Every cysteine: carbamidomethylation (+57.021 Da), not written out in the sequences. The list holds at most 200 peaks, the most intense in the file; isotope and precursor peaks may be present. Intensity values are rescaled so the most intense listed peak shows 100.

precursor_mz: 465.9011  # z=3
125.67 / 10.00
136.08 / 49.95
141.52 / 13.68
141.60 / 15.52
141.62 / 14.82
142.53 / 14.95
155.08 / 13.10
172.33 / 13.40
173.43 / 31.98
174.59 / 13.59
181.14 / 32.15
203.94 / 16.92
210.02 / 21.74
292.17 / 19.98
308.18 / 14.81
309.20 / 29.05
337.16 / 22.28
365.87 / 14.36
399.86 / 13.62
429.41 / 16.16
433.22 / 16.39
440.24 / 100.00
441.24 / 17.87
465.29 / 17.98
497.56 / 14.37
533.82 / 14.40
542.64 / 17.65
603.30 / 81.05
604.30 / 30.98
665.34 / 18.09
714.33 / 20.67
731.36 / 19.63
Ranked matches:
#1 QAHLTNQYMQR[Label:13C(6)] (prob. 99%)
Modifications: a heavy SILAC label on R11
Molecular formula: C52[13C]6H92N20O18S
Calculated monoisotopic mass: 1394.6820 Da
Source protein: Polyadenylate-binding protein 1 (PABPC1, P11940)
Protein positions: 375-385
Species: Homo sapiens
Precursor neutral mass: 1394.681 Da
Order taken from the database: Q1-H3, L4-N6
Assigned peaks:
y3	440.24
y4	603.30
Imm-Y	136.08
y1	181.14
y4 13C	604.30
y2	309.20
b3	337.16
y2-NH3	292.17
y5	731.36
b6	665.34
y3 13C	441.24

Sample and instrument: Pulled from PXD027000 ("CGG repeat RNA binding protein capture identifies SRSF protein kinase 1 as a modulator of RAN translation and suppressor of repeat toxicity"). This one is from Homo sapiens. The study captures proteins bound to CGG repeat RNA inside cells to find regulators of repeat-associated non-AUG (RAN) translation in FXTAS. HEK293T cells were SILAC-labelled, with light cells expressing a PP7-tagged AUG-nLuc control RNA, medium cells a CGG100 repeat RNA and heavy cells a GGGGCC70 repeat RNA. Tagged RNAs were pulled down via FLAG-tagged PP7 coat protein under basal conditions or after thapsigargin-induced stress, in two independent experiments. Recorded for this sample: strain: HEK293T; material: cells; extract: FLAG pull-down of PP7-tagged RNA. Digestion was done with trypsin. Spectra were recorded on Orbitrap Fusion using HCD fragmentation.